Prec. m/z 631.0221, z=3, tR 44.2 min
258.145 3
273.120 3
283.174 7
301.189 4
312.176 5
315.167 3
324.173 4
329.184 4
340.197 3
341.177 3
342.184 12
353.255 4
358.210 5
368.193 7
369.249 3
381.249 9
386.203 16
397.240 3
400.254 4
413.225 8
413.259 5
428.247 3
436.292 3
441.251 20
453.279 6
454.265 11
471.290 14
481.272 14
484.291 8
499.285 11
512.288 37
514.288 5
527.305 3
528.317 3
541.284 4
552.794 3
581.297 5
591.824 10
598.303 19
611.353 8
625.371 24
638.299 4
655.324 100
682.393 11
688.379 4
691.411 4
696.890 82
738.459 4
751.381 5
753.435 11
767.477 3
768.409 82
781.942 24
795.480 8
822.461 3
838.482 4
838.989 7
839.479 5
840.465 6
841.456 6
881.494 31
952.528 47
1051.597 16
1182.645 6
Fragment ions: 312.176 -> y2, 413.225 -> y3, 541.284 -> y4, 598.303 -> y5, 655.324 -> y6, 768.409 -> y7, 881.494 -> y8, 441.251 -> y8^2, 952.528 -> y9, 1051.597 -> y10, 1182.645 -> y11, 591.824 -> y11^2, 696.890 -> y13^2, 753.435 -> y14^2, 781.942 -> y15^2, 838.482 -> y16^2, 329.184 -> b4, 386.203 -> b5, 499.285 -> b6, 840.465 -> b9, 638.299 -> y6-NH3, 751.381 -> y7-NH3, 688.379 -> y13-NH3^2, 368.193 -> b5-H2O, 481.272 -> b6-H2O, 691.411 -> b8-H2O, 822.461 -> b9-H2O, 301.189 -> a4, 358.210 -> a5, 471.290 -> a6, 258.145 -> internal GSL, 315.167 -> internal GSLG, 342.184 -> internal PLM, 381.249 -> internal LGLP, 512.288 -> internal PLMVA, 625.371 -> internal PLMVAI, 838.989 -> y16^2 M+1
Leading candidate: AGSLGLPLMVAIIGGQTHR
Posterior probability: 99%
Molecular formula: C83H143N25O23S | Theoretical neutral mass: 1890.0509 Da | Share of listed intensity explained: 83% | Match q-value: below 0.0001

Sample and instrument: Source organism: Flavobacterium sp. F52. Digestion enzyme: trypsin. Instrument | Orbitrap Fusion.